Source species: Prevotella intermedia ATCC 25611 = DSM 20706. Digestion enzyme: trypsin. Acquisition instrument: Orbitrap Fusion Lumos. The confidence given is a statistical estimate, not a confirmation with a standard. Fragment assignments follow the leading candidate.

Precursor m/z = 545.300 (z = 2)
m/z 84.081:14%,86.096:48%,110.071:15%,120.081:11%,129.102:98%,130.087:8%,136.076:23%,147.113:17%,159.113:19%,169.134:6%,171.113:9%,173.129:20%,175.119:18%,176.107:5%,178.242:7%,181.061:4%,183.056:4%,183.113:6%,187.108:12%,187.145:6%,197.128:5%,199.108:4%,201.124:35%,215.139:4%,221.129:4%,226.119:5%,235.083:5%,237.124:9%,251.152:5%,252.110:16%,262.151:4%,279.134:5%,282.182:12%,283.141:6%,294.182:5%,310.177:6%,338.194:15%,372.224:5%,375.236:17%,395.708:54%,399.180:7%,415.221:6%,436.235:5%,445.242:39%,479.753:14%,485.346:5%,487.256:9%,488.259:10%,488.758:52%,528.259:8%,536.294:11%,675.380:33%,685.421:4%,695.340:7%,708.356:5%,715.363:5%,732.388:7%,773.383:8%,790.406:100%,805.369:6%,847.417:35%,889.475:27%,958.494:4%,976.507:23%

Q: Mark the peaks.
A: 175.119 y1; 262.151 y2; 375.236 y3; 675.380 y6; 338.194 y6++; 790.406 y7; 395.708 y7++; 889.475 y8; 445.242 y8++; 976.507 y9; 488.758 y9++; 201.124 b2; 415.221 b4; 715.363 b7; 773.383 y7-NH3; 436.235 y8-H2O++; 958.494 y9-H2O; 479.753 y9-H2O++; 183.113 b2-H2O; 282.182 b3-H2O; 173.129 a2; 536.294 precursor-H2O++; 159.113 SV-CO internal; 187.108 SV internal; 84.081 K-NH3 immonium; 86.096 L/I immonium

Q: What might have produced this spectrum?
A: ISVN(deam)GKDISR (confidence 99%)

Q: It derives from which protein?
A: Collagen-binding protein (CTM59_07525, A0A2M8TJ92), residues 176 to 185; the same sequence is also encoded elsewhere (other genes: 13).

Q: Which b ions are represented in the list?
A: b2, b4 and b7.